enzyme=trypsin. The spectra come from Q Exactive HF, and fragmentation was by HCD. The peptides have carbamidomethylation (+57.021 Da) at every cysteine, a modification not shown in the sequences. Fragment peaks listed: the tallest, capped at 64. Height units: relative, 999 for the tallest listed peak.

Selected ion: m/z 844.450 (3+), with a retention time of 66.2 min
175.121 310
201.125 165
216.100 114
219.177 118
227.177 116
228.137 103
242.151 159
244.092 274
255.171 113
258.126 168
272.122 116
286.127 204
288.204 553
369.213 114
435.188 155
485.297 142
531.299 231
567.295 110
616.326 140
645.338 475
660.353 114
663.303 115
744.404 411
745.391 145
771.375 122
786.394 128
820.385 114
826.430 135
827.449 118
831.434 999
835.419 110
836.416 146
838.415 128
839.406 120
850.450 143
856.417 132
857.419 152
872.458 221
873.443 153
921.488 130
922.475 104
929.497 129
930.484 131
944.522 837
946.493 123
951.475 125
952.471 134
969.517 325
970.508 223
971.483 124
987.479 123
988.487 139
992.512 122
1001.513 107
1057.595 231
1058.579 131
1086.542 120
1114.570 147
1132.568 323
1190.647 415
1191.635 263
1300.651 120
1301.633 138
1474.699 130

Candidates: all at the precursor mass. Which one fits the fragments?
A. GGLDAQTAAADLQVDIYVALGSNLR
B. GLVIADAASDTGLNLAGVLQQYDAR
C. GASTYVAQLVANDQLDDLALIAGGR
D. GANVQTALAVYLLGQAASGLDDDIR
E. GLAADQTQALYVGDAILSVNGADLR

E fits best.

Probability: 99%
Annotation: 175.121 (y1+), 288.204 (y2+), 531.299 (y5+), 645.338 (y6+), 744.404 (y7+), 831.434 (y8+), 944.522 (y9+), 1057.595 (y10+), 242.151 (b3+), 856.417 (b9+), 969.517 (b10+), 1132.568 (b11+), 1474.699 (b15+), 929.497 (y18-NH3++), 838.415 (b9-H2O+), 951.475 (b10-H2O+), 952.471 (b10-NH3+), 1114.570 (b11-H2O+), 201.125 (int. LS), 216.100 (int. DQ-CO), 227.177 (int. IL), 244.092 (int. DQ), 435.188 (int. YVGD)